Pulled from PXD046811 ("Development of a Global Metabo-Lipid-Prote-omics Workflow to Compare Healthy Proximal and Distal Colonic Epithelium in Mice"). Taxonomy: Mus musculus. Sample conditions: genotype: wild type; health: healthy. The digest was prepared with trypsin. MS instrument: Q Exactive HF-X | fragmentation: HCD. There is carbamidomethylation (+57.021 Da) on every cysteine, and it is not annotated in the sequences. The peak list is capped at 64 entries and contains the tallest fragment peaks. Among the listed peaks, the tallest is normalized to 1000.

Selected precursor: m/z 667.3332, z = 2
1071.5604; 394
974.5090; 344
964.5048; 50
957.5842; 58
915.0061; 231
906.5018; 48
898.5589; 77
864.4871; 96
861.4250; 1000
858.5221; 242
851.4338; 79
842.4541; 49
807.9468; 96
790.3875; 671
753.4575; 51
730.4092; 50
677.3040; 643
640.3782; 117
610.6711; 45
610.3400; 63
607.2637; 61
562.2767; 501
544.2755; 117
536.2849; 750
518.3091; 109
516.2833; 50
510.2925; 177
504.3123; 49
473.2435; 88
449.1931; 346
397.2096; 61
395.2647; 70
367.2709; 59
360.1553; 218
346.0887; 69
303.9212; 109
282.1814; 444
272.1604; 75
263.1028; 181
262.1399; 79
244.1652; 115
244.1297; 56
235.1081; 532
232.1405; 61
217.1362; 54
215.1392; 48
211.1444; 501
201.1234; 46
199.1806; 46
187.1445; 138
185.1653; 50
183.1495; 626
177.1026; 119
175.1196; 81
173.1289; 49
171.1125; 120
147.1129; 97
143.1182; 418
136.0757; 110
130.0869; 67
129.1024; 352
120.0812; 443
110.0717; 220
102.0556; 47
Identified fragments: 175.12: y1 +R; 232.14: y2 +G; 449.19: y4 +GC; 562.28: y5 +I; 677.30: y6 +D; 790.39: y7 +L; 861.43: y8 +A; 974.51: y9 +L; 1071.56: y10 +P; 536.28: y10++; 263.10: b2 +DF; 360.16: b3 +P; 473.24: b4 +L; 544.28: b5 +A; 235.11: a2; 516.28: a5; 143.12: internal IG-CO; 171.11: internal IG; 183.15: internal PL-CO; 211.14: internal PL; 282.18: internal PLA; 395.26: internal PLAL; 510.29: internal PLALD; 120.08: imm. F
Sequence: DFPLALDIGCGR, probability 99%
PTMs: only the fixed ones; Error: +1.7 ppm; Share of listed intensity explained: 71%; Bonds covered: 9 of 11; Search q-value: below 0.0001; Protein match: Arginine-hydroxylase NDUFAF5, mitochondrial (Ndufaf5, A2APY7)